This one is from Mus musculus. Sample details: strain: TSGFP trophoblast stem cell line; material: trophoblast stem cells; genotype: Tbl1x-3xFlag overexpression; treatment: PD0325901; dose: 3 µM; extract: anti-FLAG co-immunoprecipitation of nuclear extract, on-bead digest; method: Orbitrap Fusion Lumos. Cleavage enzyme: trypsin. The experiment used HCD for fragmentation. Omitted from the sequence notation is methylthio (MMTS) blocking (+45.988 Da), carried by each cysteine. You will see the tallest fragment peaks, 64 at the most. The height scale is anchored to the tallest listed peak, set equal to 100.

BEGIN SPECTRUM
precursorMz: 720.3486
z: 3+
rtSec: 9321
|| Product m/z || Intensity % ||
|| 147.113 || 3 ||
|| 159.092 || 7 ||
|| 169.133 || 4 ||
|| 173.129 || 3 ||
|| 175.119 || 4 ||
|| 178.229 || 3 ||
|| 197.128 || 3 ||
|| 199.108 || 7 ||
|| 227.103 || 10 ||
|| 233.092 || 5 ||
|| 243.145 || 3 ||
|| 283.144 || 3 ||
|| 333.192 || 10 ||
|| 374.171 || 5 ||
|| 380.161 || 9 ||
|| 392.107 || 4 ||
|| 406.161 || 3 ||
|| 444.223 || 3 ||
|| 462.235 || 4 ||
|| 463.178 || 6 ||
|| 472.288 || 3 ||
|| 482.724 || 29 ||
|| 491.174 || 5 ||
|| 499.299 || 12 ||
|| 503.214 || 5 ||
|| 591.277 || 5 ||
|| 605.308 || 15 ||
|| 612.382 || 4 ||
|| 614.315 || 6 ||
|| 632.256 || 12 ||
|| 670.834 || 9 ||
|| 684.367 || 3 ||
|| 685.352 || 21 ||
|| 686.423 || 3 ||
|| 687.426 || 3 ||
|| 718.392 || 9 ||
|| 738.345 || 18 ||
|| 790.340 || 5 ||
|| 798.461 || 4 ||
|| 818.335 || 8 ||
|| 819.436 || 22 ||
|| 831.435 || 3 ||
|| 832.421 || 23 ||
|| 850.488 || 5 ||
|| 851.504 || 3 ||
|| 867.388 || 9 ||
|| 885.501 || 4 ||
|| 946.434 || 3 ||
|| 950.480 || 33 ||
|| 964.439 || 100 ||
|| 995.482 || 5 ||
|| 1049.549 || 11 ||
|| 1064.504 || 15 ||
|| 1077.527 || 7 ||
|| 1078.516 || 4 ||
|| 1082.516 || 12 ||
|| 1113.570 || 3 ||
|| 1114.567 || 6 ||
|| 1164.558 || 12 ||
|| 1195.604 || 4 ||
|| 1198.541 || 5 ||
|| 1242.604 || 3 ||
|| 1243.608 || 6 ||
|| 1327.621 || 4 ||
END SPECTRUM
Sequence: N[+0.9840]KQEIAFYSLPEFEEWK
Match confidence: favoured, 75%
Other possibilities: NKQ[+0.9840]EIAFYSLPEFEEWK, outside chance, 25%
These differ only in where the modification sits.
Protein: DNA topoisomerase 2-alpha (Top2a, Q01320); Position in protein: 582-598; Neutral mass: 2158.024 Da
Peak labels, taking the likeliest candidate: y1+ at 147.113, y2+ at 333.192, y3+ at 462.235, y4+ at 591.277, y5+ at 738.345, y6+ at 867.388, y7+ at 964.439, y7++ at 482.724, y8+ at 1077.527, y9+ at 1164.558, y10+ at 1327.621, b5+ at 614.315, b6+ at 685.352, b7+ at 832.421, b8+ at 995.482, b9+ at 1082.516, b10+ at 1195.604, y3-H2O+ at 444.223, y7-H2O+ at 946.434, b2-NH3+ at 227.103, b9-H2O+ at 1064.504, PEF internal at 374.171, EFE internal at 406.161, PEFE internal at 503.214, PEFEE internal at 632.256, PEFEEW internal at 818.335, imm W at 159.092